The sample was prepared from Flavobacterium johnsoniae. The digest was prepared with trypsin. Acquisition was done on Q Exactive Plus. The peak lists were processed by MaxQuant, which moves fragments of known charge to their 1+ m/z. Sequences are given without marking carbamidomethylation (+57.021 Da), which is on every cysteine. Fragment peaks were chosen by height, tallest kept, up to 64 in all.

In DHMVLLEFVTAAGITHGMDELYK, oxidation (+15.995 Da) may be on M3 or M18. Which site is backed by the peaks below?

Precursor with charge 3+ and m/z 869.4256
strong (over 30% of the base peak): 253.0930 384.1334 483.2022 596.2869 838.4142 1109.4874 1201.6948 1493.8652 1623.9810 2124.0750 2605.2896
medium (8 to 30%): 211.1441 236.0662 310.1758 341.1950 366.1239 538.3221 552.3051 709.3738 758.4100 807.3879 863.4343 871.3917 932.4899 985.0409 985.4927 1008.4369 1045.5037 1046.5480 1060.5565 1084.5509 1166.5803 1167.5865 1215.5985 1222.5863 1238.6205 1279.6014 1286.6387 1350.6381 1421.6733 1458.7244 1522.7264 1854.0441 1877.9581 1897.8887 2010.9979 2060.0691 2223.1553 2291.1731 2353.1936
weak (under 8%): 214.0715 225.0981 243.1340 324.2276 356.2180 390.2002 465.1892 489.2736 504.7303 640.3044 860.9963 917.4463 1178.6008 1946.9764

The modification must be on M18, not on M3, to fit b3 at 384.1334, b4 at 483.2022 and b7 at 838.4142. Answer: M18 (DHMVLLEFVTAAGITHGM(+15.99)DELYK).

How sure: almost certain
Peak assignments: {"a2": 225.0981, "internal-LE": 243.1340, "b2": 253.0930, "y2": 310.1758, "internal-LLE": 356.2180, "b3-H2O": 366.1239, "b3": 384.1334, "internal-LEF": 390.2002, "b4-H2O": 465.1892, "b4": 483.2022, "internal-LEFV": 489.2736, "y8++": 504.7303, "y4": 552.3051, "b5": 596.2869, "y11++": 640.3044, "b6": 709.3738, "y7-CH4SO": 807.3879, "b7": 838.4142, "prec-H2O+++": 863.4343, "y7": 871.3917, "b8": 985.4927, "y8": 1008.4369, "y9-CH4SO": 1045.5037, "b9": 1084.5509, "y9": 1109.4874, "b10-H2O": 1167.5865, "y11-CH4SO": 1215.5985, "y10": 1222.5863, "b11-H2O": 1238.6205, "y11": 1279.6014, "y12-CH4SO": 1286.6387, "y12": 1350.6381, "y13": 1421.6733, "y14-CH4SO": 1458.7244, "y14": 1522.7264, "y17": 1897.8887, "y18": 2010.9979, "y19-CH4SO": 2060.0691, "y19": 2124.0750, "y20": 2223.1553}